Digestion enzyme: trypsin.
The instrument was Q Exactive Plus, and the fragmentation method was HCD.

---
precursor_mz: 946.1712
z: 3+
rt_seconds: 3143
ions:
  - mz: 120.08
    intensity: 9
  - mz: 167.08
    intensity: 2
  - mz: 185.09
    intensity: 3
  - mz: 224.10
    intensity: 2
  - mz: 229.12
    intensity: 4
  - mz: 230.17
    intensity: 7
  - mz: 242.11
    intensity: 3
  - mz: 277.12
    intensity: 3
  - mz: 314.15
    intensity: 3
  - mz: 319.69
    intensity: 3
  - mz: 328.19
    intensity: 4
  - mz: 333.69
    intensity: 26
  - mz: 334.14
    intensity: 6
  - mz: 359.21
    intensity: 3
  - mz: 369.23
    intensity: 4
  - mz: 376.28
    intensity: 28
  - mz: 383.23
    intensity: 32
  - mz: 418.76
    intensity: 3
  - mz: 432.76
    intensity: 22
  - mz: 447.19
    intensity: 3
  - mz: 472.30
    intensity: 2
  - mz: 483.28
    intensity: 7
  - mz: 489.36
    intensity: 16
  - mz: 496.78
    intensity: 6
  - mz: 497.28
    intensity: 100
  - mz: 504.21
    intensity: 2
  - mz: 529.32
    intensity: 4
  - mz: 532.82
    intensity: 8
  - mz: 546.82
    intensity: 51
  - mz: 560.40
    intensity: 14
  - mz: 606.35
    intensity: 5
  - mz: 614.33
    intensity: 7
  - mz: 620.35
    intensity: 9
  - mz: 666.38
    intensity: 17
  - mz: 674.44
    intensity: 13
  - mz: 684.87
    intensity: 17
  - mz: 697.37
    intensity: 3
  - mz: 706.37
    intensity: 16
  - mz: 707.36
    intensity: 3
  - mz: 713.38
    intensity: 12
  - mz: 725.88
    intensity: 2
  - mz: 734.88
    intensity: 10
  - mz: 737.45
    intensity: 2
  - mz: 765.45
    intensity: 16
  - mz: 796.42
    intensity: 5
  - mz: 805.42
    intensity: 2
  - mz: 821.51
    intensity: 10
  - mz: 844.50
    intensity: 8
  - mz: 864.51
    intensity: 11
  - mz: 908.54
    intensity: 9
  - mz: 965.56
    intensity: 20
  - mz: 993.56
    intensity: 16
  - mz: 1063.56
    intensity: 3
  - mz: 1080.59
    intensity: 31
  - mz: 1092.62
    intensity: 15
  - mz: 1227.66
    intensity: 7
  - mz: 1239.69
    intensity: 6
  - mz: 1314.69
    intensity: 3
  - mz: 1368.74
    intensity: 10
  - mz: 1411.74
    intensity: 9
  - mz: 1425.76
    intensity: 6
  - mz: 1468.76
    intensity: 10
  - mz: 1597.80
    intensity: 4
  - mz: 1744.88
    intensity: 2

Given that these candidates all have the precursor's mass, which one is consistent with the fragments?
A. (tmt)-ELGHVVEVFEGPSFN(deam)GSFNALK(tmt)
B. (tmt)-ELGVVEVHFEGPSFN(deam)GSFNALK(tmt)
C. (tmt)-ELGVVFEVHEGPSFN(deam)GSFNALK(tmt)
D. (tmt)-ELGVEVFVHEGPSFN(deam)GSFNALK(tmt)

Best fit: A
Totals of matched b and y ions: 38 for A, 30 for B, 27 for C and 27 for D.

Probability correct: 99%
Interpreted peaks: 376.28 [y1] | 489.36 [y2] | 560.40 [y3] | 674.44 [y4] | 821.51 [y5] | 908.54 [y6] | 965.56 [y7] | 483.28 [y7(2+)] | 1080.59 [y8] | 1227.66 [y9] | 614.33 [y9(2+)] | 1314.69 [y10] | 1411.74 [y11] | 706.37 [y11(2+)] | 1468.76 [y12] | 734.88 [y12(2+)] | 1597.80 [y13] | 1744.88 [y14] | 359.21 [b1] | 472.30 [b2] | 529.32 [b3] | 666.38 [b4] | 333.69 [b4(2+)] | 765.45 [b5] | 383.23 [b5(2+)] | 864.51 [b6] | 432.76 [b6(2+)] | 993.56 [b7] | 497.28 [b7(2+)] | 1092.62 [b8] | 546.82 [b8(2+)] | 1239.69 [b9] | 620.35 [b9(2+)] | 1368.74 [b10] | 684.87 [b10(2+)] | 1425.76 [b11] | 713.38 [b11(2+)] | 805.42 [b13(2+)] | 1063.56 [y8-NH3] | 697.37 [y11-H2O(2+)] | 725.88 [y12-H2O(2+)] | 796.42 [b13-H2O(2+)] | 737.45 [a5] | 167.08 [internal PS-H2O] | 185.09 [internal PS] | 224.10 [internal GPS-H2O] | 229.12 [internal VE] | 242.11 [internal GPS] | 277.12 [internal FE] | 328.19 [internal VVE] | 334.14 [internal FEG] | 447.19 [internal PSFN(deam)] | 504.21 [internal PSFN(deam)G] | 120.08 [immonium F] | 230.17 [cleaved tag]